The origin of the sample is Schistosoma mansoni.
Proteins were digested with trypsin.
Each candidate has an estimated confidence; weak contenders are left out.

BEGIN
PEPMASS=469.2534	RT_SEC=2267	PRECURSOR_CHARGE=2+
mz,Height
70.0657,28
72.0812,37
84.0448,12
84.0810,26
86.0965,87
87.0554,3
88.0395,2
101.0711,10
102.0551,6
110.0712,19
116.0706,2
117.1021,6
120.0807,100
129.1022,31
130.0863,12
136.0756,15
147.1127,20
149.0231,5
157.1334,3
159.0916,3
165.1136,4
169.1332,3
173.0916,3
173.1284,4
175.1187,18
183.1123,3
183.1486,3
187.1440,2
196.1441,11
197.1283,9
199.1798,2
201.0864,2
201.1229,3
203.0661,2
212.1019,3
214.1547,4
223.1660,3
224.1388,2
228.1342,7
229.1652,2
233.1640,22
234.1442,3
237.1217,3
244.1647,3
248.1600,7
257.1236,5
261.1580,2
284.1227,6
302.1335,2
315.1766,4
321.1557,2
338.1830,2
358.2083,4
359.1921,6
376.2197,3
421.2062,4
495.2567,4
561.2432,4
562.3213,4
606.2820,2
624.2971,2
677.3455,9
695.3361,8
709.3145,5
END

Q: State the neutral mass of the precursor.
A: It is 936.492 Da, since (m/z − 1.00728) × 2 gives that value.

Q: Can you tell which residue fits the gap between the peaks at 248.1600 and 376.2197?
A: The spacing comes out at 128.0597. That corresponds to glutamine (Q), residue mass 128.0586.

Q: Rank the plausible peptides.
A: FLDSVQTK - near certain, 99%

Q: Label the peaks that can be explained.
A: 72.0812 = immonium V, 84.0448 = immonium Q-NH3, 84.0810 = immonium K-NH3, 86.0965 = immonium L/I, 88.0395 = immonium D, 101.0711 = immonium Q, 120.0807 = immonium F, 129.1022 = y1-H2O, 130.0863 = y1-NH3, 147.1127 = y1, 203.0661 = internal-DS, 228.1342 = internal-VQ, 233.1640 = a2, 248.1600 = y2, 261.1580 = b2, 284.1227 = internal-DSV-H2O, 302.1335 = internal-DSV, 358.2083 = y3-H2O, 359.1921 = y3-NH3, 376.2197 = y3, 562.3213 = y5, 677.3455 = y6

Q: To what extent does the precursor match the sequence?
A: Since the calculated m/z is 469.2531, the error works out to +0.6 ppm.